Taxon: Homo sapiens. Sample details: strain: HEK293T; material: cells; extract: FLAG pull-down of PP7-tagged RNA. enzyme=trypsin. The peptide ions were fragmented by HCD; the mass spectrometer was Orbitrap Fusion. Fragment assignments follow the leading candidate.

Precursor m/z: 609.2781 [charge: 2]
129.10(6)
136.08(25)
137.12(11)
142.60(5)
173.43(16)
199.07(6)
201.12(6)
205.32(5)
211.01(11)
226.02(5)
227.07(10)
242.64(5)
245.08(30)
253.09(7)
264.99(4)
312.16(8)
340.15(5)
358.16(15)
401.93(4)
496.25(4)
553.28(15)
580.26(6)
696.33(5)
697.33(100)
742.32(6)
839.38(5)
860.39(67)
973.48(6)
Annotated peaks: Imm-Y (136.08), b2-H2O+ (227.07), b2+ (245.08), b3-H2O+ (340.15), b3+ (358.16), y6+ (496.25), y7+ (553.28), y9+ (697.33), y10+ (860.39), y11+ (973.48)
Assignment: EDIYSGGGGGGSR[+6.0201]
Estimated probability: 0.90
Close rivals: none in contention
PTMs: a heavy SILAC label on R13 | Chemical formula: C42[13C]6H74N16O21 | Precursor error: +0.1 ppm | Intensity explained: 70% | Cleavages seen: 5 of 12 | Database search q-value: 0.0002 | Protein match: Heterogeneous nuclear ribonucleoprotein A0 (HNRNPA0, Q13151) | Position in protein: 177-189 | Organism: Homo sapiens | Neutral mass: 1216.542 Da | Residues the ladder does not order: E1-D2, S5-G6, G8-R13